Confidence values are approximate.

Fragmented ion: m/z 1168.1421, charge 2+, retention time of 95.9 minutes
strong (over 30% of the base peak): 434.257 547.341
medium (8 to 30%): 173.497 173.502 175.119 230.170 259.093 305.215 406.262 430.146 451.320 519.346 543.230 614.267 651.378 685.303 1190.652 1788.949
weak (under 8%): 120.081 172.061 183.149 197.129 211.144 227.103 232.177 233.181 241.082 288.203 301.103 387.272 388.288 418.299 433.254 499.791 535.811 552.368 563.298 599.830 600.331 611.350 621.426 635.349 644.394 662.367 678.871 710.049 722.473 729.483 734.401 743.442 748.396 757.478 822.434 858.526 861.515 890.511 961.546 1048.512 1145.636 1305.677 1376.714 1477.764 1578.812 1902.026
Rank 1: (+304.21)-EIPLTTADQTAFLNEVLR
Certainty: 99%
Lower-ranked matches: none in contention
PTMs: a TMTpro tag on the N-terminus
Chemical formula: C98[13C]7H172N24[15N]2O33
Precursor error: -2.5 ppm
Explained intensity: 56%
Backbone bonds with an ion: 14 of 17
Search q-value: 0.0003
Source protein: SZT2 subunit of KICSTOR complex (Szt2, D3ZUQ8)
Residues: 1047-1064
Species: Rattus norvegicus
Peak identities:
175.119 → y1
288.203 → y2
387.272 → y3
743.442 → y6
890.511 → y7
961.546 → y8
1190.652 → y10
1305.677 → y11
1376.714 → y12
1477.764 → y13
1578.812 → y14
1788.949 → y16
1902.026 → y17
434.257 → b1
547.341 → b2
644.394 → b3
757.478 → b4
858.526 → b5
1145.636 → b8
406.262 → a1
519.346 → a2
729.483 → a4
183.149 → internal IP-CO
211.144 → internal IP
120.081 → imm. F
305.215 → whole tag

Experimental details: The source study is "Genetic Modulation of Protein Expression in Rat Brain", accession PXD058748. The sample material stems from Rattus norvegicus. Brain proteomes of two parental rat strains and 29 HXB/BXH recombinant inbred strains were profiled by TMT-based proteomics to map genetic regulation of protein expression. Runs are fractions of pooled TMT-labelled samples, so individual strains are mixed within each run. Sample conditions: material: whole brain. The digestion used trypsin. Which instrument and fragmentation? Orbitrap Fusion and HCD.